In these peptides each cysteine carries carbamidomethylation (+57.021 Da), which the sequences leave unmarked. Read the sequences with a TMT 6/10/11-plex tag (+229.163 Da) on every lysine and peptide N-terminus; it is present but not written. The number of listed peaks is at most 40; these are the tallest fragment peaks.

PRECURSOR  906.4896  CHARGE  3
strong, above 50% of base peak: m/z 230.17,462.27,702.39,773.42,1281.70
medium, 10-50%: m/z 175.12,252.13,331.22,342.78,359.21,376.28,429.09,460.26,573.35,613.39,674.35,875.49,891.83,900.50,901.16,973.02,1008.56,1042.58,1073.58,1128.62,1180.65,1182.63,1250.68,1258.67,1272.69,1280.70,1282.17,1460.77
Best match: ETLEAPATVVTTGSSLTRPDISSR
Assignment confidence: 90%
Modifications: only the fixed ones; Molecular formula: C112[13C]4H198N31[15N]O42; Cleavages seen: 9 of 23; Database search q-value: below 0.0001; Protein: Mitochondrial antiviral-signaling protein (Mavs, Q66HG9); Species: Rattus norvegicus; Order taken from the database: P6-T8, V9-R18, P19-D20, I21-S23
Fragment assignments: 175.12 = y1 | 230.17 = whole tag | 331.22 = a1 | 359.21 = b1 | 460.26 = b2 | 462.27 = y4 | 573.35 = b3 | 674.35 = y6 | 702.39 = b4 | 773.42 = b5 | 900.50 = parent-H2O+++ | 973.02 = y19++ | 1008.56 = y20++ | 1042.58 = b8 | 1128.62 = b20++

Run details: The biological material was derived from Rattus norvegicus. Proteins were cut into peptides with trypsin. Instrument: LTQ Orbitrap Elite.